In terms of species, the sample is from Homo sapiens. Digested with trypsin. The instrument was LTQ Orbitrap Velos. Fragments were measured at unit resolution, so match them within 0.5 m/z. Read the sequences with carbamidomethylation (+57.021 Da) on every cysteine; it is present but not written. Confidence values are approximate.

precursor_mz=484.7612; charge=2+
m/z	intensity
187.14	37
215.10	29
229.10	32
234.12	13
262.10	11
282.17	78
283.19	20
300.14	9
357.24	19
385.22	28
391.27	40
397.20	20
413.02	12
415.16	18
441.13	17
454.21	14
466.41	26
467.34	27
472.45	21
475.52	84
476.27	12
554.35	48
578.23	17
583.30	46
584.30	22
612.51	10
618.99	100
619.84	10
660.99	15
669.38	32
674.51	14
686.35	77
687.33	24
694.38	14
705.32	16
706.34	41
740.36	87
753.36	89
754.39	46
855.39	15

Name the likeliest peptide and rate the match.
LDADYPLR[Label:13C(6)]
Match confidence: secure
Other contenders: none found

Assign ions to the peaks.
391.27 is y3, 554.35 is y4, 669.38 is y5, 740.36 is y6, 855.39 is y7, 229.10 is b2, 300.14 is b3, 415.16 is b4, 578.23 is b5, 282.17 is b3-H2O, 397.20 is b4-H2O, 475.52 is precursor-H2O^2+

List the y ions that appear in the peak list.
y3, y4, y5, y6 and y7.